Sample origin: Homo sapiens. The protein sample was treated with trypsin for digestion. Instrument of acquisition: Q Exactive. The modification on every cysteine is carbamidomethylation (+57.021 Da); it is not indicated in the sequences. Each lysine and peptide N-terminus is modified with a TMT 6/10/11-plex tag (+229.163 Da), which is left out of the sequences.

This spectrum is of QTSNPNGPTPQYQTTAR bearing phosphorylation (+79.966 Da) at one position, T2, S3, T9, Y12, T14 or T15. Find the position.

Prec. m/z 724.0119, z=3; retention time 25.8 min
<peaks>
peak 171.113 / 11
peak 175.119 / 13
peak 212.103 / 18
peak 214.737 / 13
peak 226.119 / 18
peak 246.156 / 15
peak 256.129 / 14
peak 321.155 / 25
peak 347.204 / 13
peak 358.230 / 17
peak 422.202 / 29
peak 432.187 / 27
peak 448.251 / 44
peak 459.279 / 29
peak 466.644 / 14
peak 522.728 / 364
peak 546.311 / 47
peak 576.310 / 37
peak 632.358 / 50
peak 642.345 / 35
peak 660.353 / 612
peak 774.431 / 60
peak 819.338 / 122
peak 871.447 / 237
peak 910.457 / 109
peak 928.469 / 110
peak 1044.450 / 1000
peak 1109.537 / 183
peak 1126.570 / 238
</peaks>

Judged by y(4) at 448.251 and y(5) at 576.310, the fit is to Y12 and not to T14. Looking at y(8)²⁺ at 522.728, y(8) at 1044.450 and b(9) at 1126.570, the match is with Y12, not with T9. The signal assigned to y(3) at 347.204, y(4) at 448.251 and y(5) at 576.310 is compatible with Y12 and not with T15. The answer is Y12, corresponding to QTSNPNGPTPQY(+79.97)QTTAR.

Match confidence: 99%
Ion assignments: [(1044.450, "y(8)"), (660.353, "b(4)"), (522.728, "y(8)²⁺"), (1126.570, "b(9)"), (871.447, "b(6)"), (1109.537, "b(9)-NH3"), (819.338, "y(6)"), (928.469, "b(7)"), (910.457, "b(7)-H2O"), (632.358, "a(4)"), (546.311, "b(3)"), (448.251, "y(4)"), (576.310, "y(5)"), (642.345, "b(4)-H2O"), (459.279, "b(2)"), (226.119, "int(PQ)"), (212.103, "int(NP)"), (358.230, "b(1)"), (246.156, "y(2)"), (256.129, "int(GPT)"), (175.119, "y(1)"), (347.204, "y(3)")]